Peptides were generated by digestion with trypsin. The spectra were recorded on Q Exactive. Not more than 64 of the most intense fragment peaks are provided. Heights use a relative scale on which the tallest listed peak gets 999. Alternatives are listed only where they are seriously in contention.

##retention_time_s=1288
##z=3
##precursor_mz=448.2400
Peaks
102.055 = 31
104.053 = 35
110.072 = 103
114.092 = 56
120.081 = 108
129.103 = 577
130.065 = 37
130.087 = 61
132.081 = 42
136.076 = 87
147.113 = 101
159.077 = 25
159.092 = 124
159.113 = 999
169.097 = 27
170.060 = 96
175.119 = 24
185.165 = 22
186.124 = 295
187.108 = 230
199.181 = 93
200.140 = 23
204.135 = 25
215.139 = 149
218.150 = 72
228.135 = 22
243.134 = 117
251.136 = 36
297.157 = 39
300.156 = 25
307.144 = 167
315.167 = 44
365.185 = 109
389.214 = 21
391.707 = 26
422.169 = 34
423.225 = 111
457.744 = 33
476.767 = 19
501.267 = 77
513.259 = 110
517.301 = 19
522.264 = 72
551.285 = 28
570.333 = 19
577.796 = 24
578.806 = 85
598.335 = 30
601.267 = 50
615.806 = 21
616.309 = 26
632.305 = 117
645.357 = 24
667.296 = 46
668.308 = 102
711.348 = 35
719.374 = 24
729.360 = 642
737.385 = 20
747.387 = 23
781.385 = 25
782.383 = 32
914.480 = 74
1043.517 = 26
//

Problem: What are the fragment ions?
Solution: 102.055 is immonium E, 129.103 is y1-H2O, 130.087 is y1-NH3, 147.113 is y1, 159.113 is a2, 169.097 is b2-H2O, 186.124 is int(GK), 187.108 is b2, 215.139 is int(IE-CO), 243.134 is int(IE), 297.157 is int(EGK-H2O), 300.156 is int(IEG), 307.144 is y2, 315.167 is int(EGK), 365.185 is y6++, 422.169 is y3, 423.225 is int(PPLD), 457.744 is y8++, 513.259 is y9-H2O++, 522.264 is y9++, 578.806 is y10++, 632.305 is y5, 711.348 is y6-H2O, 729.360 is y6, 914.480 is y8, 1043.517 is y9

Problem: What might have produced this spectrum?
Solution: {"SVIEGKPPLDC[+57.0215]K": "secure"}